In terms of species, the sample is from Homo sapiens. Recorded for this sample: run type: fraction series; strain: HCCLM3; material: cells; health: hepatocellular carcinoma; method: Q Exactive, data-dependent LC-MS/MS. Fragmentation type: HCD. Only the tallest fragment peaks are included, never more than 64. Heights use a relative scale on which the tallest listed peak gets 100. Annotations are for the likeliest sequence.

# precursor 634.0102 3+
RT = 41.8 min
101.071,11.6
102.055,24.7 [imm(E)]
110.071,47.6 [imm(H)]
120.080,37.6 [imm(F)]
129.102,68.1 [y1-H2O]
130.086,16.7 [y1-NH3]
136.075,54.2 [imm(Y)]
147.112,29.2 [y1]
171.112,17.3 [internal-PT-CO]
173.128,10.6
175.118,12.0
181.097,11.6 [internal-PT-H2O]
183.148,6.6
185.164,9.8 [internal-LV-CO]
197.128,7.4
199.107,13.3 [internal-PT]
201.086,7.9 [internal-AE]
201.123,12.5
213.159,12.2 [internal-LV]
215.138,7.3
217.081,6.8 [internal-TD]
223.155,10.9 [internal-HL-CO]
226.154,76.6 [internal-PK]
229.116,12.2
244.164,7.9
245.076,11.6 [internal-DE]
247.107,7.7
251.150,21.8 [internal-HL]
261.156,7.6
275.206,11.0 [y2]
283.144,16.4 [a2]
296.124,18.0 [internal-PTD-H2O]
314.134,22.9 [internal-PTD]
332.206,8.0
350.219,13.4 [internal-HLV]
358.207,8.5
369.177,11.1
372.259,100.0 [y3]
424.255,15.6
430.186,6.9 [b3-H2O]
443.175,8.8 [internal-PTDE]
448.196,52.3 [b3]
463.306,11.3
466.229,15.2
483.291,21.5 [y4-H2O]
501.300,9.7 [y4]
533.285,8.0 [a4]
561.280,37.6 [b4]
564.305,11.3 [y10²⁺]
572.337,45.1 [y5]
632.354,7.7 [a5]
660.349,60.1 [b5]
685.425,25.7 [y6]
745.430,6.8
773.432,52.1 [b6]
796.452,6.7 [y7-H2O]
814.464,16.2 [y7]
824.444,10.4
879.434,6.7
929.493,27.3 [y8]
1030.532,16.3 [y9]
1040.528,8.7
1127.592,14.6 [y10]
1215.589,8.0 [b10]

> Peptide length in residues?
Its length is 16 residues.

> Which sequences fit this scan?
- YFHLVLPTDELAEPKK, 0.99

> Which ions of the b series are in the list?
b3, b4, b5, b6 and b10.

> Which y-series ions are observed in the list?
y1, y2, y3, y4, y5, y6, y7, y8, y9 and y10.

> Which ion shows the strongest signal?
m/z 372.259 corresponds to y3, i.e. the last 3 residues (PKK), charge 1+.